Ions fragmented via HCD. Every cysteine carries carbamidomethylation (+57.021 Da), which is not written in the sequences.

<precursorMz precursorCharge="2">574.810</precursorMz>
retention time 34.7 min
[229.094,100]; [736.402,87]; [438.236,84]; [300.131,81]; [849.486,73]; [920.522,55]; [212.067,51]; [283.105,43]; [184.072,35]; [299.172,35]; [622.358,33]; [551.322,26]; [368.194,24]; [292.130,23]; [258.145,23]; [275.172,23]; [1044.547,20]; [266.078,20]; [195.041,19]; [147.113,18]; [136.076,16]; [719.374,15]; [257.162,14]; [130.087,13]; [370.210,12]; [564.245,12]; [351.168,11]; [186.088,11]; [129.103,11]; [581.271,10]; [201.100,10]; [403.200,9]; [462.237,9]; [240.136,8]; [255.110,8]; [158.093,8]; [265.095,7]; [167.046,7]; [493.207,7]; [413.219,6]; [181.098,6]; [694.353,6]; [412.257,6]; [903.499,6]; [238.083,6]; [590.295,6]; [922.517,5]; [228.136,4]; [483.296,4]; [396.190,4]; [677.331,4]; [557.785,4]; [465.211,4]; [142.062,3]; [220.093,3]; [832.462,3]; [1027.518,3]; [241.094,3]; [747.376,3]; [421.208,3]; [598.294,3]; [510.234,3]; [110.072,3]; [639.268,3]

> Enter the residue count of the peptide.
10 residues long.

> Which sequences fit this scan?
NNALNAIYQK (confidence 0.99)

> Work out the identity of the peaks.
129.103 is y1-H2O; 130.087 is y1-NH3; 136.076 is Y immonium; 147.113 is y1; 158.093 is internal NA-CO; 186.088 is internal NA; 201.100 is a2; 212.067 is b2-NH3; 228.136 is internal LN; 229.094 is b2; 257.162 is y2-H2O; 258.145 is y2-NH3; 275.172 is y2; 283.105 is b3-NH3; 292.130 is internal YQ; 299.172 is internal NAL; 300.131 is b3; 370.210 is internal ALNA; 396.190 is b4-NH3; 412.257 is internal LNAI; 413.219 is b4; 421.208 is y3-NH3; 438.236 is y3; 462.237 is internal NAIY; 510.234 is b5-NH3; 551.322 is y4; 581.271 is b6-NH3; 598.294 is b6; 622.358 is y5; 694.353 is b7-NH3; 719.374 is y6-NH3; 736.402 is y6; 832.462 is y7-NH3; 849.486 is y7; 903.499 is y8-NH3; 920.522 is y8